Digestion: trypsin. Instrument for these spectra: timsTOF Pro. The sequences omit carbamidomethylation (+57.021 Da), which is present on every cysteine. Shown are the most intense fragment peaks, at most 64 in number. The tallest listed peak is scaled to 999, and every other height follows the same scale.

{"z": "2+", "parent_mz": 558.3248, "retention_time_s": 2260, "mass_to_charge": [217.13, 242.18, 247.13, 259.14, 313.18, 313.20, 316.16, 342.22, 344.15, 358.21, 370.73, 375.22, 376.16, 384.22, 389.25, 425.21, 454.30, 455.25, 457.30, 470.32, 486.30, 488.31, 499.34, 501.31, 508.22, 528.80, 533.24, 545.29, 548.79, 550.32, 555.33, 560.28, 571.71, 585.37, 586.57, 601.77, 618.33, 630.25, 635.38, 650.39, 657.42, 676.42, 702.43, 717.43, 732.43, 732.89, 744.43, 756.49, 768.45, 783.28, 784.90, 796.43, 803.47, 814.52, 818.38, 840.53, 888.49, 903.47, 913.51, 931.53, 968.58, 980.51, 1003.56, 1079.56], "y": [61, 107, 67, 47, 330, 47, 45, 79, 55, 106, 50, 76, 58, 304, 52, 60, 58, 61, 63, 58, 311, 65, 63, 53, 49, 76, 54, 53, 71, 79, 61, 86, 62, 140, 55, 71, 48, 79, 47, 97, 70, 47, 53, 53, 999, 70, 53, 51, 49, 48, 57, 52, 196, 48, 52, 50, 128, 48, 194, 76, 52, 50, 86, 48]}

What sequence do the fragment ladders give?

The precursor, m/z 558.3248 with charge state 2+, has neutral mass 1114.635 Da.

Beginning at water plus a proton (19.018), read the y ions from the C-terminus:
y2 247.13: +228.11 = a gap that fits D + L/I, or E + V, or M + P (order open)
y3 375.22: +128.09 = K
y4 488.31: +113.09 = L/I
y5 635.38: +147.07 = F
y6 732.43: +97.05 = P
y7 803.47: +71.04 = A
y8 931.53: +128.06 = Q
Spacing between the final y ion and MH+: 184.11 = a gap that fits A + L/I (order open)

b ladder, starting at 1.007 for a proton, read from the N-terminus:
b(n) 313.18: +312.17 = residues left unassigned
b(n) 384.22: +71.04 = A
b(n) 968.58: +584.36 = residues left unassigned
From the final b ion to the full peptide (MH+, water subtracted): 129.05 = E

Between the cleavages of b 968.58 and y 247.13, by the precursor mass: 99.06 = V

These steps get as far as <184.11>QAPFLKVE, leaving the gaps open. I and L are not distinguished.

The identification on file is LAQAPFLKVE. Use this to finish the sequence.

- LA: calculated 184.121, observed 184.11
Its calculated mass is 1114.639 Da, and the precursor gives 1114.635.

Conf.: 99%
Matched peaks: {"732.43": "y6", "313.18": "b3", "384.22": "b4", "803.47": "y7", "913.51": "y8-H2O", "585.37": "internal PFLKV", "242.18": "internal LK", "358.21": "y6-NH3 2+", "375.22": "y3", "931.53": "y8", "247.13": "y2", "488.31": "y4", "968.58": "b9", "635.38": "y5"}